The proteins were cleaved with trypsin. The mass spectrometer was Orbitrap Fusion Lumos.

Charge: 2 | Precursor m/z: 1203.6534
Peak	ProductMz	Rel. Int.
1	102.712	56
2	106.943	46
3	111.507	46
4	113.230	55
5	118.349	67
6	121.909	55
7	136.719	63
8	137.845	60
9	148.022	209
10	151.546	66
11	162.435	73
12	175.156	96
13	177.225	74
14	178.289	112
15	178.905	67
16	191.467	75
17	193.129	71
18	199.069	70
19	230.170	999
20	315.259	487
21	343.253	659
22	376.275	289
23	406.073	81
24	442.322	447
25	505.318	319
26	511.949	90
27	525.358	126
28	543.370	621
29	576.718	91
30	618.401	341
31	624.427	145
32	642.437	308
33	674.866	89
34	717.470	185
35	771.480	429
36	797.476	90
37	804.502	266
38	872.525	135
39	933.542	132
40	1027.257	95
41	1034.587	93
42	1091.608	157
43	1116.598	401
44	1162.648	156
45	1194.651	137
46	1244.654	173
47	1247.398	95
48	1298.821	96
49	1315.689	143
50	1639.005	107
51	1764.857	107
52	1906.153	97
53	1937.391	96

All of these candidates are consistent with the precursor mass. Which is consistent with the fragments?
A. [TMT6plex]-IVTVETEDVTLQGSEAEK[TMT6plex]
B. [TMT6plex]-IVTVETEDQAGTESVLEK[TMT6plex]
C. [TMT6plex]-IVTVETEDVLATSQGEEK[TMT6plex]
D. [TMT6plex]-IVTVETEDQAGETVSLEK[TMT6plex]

B, peptide [TMT6plex]-IVTVETEDQAGTESVLEK[TMT6plex]. Matched b and y ions stand at 10 for A, 19 for B, 10 for C and 17 for D.

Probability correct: 99%
Fragment assignments: 230.170 -> tag ion | 343.253 -> b1+ | 543.370 -> b3+ | 315.259 -> a1+ | 442.322 -> b2+ | 771.480 -> b5+ | 1116.598 -> b8+ | 618.401 -> y3+ | 505.318 -> y2+ | 642.437 -> b4+ | 376.275 -> y1+ | 804.502 -> y5+ | 717.470 -> y4+ | 1244.654 -> b9+ | 1091.608 -> y8+ | 1162.648 -> y9+ | 624.427 -> b4-H2O+ | 1315.689 -> b10+ | 1194.651 -> p-H2O++ | 872.525 -> b6+ | 933.542 -> y6+ | 525.358 -> b3-H2O+ | 1764.857 -> y14+ | 1034.587 -> y7+